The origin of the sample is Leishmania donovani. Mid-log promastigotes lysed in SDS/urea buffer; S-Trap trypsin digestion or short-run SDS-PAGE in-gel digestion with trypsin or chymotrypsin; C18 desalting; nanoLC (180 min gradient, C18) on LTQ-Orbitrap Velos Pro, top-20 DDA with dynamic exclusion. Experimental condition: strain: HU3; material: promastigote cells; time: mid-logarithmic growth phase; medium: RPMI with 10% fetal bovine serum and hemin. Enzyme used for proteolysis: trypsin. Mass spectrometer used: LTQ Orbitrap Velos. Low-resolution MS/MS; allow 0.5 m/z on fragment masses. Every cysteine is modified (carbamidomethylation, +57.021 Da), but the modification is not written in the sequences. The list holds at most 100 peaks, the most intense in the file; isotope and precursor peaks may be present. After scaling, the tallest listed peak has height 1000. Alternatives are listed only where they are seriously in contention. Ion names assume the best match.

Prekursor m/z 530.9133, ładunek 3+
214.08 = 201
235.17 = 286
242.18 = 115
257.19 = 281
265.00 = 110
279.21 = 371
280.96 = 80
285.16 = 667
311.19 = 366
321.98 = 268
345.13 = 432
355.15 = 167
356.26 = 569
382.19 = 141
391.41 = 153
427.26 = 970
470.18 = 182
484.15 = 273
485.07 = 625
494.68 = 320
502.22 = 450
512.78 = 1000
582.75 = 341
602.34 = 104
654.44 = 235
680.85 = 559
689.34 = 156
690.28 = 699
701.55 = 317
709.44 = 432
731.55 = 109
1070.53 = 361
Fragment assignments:
- 582.75: y12++
- 689.34: y15++
- 214.08: b3
- 285.16: b4
- 356.26: b5
- 427.26: b6
- 484.15: b7
- 654.44: b16++
- 382.19: y3-NH3
- 257.19: a4
Proposed sequence: AAAAAAGGGM[Oxidation]TATSSDHK - very likely, 85%
Modifications: oxidation on M10; Chemical formula: C62H103N21O26S; Theoretical neutral mass: 1589.7104 Da; Precursor mass error: +4.8 ppm; Share of listed intensity explained: 34%; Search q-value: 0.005